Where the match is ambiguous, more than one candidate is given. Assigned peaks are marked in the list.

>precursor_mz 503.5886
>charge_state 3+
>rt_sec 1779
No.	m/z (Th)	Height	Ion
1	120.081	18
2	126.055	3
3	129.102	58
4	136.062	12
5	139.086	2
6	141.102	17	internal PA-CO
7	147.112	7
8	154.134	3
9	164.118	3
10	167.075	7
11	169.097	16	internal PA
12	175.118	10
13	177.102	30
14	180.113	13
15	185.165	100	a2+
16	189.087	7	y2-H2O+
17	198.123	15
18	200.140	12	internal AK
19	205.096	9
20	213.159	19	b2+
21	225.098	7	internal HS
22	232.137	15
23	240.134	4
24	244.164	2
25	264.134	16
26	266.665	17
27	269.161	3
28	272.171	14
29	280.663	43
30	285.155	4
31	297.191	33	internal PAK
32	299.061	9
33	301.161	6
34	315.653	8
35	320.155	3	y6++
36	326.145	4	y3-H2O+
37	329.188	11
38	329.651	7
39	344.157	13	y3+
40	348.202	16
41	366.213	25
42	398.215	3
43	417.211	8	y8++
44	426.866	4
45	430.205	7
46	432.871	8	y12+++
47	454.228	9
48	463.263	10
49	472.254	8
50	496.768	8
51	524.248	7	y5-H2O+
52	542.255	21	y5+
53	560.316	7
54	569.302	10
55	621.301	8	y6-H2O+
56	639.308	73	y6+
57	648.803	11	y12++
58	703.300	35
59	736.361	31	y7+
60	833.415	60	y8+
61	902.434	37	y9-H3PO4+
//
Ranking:
1. VIPAKS[+79.9663]PPPPTHST, 99%
Formula: C65H106N17O22P
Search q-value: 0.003
Taxon: Homo sapiens
Cleavage: one end was not made by the enzyme
Order not shown by the fragments: V1-I2, P3-S6, P10-T11, H12-T14

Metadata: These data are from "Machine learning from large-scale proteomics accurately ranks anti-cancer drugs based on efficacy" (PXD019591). Sample species: Homo sapiens. Sample conditions: material: cancer cell line. Proteolytic enzyme: trypsin. MS/MS acquired on Q Exactive Plus.